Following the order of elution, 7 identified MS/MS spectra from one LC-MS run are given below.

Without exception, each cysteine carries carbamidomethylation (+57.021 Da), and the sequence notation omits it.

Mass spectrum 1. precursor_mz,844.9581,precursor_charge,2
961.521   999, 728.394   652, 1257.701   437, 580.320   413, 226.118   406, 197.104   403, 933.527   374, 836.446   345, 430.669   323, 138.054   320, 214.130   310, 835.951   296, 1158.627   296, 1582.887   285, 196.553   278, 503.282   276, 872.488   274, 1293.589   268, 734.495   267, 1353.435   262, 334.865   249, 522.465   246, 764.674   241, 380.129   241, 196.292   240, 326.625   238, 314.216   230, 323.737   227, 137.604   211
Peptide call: GRPTPAPVGQPQVQEK
P(correct): 90%
Labelled peaks: 503.282 y(4), 728.394 y(6), 214.130 b(2), 580.320 b(6), 961.521 b(10), 197.104 b(2)-NH3, 933.527 a(10), 835.951 precursor-H2O(2+), 836.446 precursor-NH3(2+)

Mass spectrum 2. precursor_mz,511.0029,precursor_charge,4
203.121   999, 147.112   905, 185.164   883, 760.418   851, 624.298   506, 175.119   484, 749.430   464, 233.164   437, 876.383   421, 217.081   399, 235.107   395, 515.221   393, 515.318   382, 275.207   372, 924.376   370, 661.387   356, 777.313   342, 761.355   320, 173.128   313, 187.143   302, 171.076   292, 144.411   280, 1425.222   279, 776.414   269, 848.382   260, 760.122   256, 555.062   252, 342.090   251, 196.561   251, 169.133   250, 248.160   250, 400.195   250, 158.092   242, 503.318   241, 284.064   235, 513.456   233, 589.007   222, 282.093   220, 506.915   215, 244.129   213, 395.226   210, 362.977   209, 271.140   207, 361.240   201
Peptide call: FDDGRADFVLEDGTLDKK
P(correct): 90%
Labelled peaks: 147.112 y(1), 275.207 y(2), 503.318 y(4), 661.387 y(6), 776.414 y(7), 777.313 b(7), 924.376 b(8), 235.107 a(2), 400.195 DGRA internal

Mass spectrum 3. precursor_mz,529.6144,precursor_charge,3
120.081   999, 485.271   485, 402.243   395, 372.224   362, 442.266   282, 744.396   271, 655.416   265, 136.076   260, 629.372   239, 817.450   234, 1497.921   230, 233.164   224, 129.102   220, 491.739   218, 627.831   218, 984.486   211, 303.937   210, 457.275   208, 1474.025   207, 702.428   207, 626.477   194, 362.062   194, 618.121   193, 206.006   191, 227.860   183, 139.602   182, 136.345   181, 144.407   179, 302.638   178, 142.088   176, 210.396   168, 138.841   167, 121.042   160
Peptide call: KGEGLPNFDNINIR
P(correct): 90%
Labelled peaks: 402.243 y(3), 629.372 y(5), 744.396 y(6), 485.271 b(5), 627.831 y(11)-H2O(2+), 457.275 a(5), 120.081 imm F

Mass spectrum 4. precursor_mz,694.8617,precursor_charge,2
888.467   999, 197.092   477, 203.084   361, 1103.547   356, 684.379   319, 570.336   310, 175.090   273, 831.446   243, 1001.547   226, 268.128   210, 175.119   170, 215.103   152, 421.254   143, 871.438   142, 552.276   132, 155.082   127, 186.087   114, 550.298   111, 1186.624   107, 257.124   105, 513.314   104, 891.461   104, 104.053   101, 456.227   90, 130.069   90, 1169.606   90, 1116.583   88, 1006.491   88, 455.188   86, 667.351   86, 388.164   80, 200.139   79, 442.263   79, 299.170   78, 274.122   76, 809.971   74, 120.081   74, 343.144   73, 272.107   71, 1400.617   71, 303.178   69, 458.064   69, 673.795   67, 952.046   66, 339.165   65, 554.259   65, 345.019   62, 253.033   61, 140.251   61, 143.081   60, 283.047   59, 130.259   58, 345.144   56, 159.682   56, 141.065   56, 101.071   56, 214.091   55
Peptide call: MAANLGFNGPLQR
P(correct): 99%
Labelled peaks: 175.119 y(1), 303.178 y(2), 513.314 y(4), 570.336 y(5), 684.379 y(6), 831.446 y(7), 888.467 y(8), 1001.547 y(9), 1186.624 y(11), 203.084 b(2), 274.122 b(3), 388.164 b(4), 667.351 y(6)-NH3, 871.438 y(8)-NH3, 1169.606 y(11)-NH3, 175.090 a(2), 143.081 AA internal, 155.082 GP internal, 186.087 AN internal, 257.124 AAN internal, 299.170 ANL internal, 101.071 imm Q, 104.053 imm M, 120.081 imm F

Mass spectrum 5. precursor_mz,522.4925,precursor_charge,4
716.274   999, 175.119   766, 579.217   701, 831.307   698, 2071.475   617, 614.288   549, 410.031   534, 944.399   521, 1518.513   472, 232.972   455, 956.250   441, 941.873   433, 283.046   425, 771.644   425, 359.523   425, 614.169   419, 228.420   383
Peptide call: DNIRDITDSLIDHCEDR
P(correct): 90%
Labelled peaks: 175.119 y(1), 579.217 y(4), 716.274 y(5), 831.307 y(6), 944.399 y(7), 614.288 b(5)

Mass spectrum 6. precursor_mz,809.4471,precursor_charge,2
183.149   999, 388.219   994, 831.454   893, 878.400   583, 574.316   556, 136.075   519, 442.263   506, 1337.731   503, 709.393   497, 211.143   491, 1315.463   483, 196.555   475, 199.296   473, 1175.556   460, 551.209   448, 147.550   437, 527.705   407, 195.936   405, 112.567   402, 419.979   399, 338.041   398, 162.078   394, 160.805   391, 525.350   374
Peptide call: SIPLYNVTGVSVSPGK
P(correct): 90%
Labelled peaks: 388.219 y(4), 831.454 y(9), 709.393 y(14)(2+), 574.316 b(5), 136.075 imm Y

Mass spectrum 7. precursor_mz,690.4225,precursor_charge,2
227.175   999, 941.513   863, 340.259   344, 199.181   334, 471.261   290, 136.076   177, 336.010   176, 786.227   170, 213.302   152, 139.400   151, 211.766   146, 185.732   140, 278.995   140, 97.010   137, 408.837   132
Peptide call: ILLVPGSGQIINR
P(correct): 90%
Labelled peaks: 941.513 y(9), 471.261 y(9)(2+), 227.175 b(2), 340.259 b(3), 199.181 a(2)

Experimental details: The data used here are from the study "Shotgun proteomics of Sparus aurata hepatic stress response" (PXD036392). The material is from Sparus aurata. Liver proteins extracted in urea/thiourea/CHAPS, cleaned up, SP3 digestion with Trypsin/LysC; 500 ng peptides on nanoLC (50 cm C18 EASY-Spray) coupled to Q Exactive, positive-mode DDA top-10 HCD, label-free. Experimental condition: material: liver; trial: overcrowding; time: 54 days. The digestion used trypsin. The peptides were measured on Q Exactive.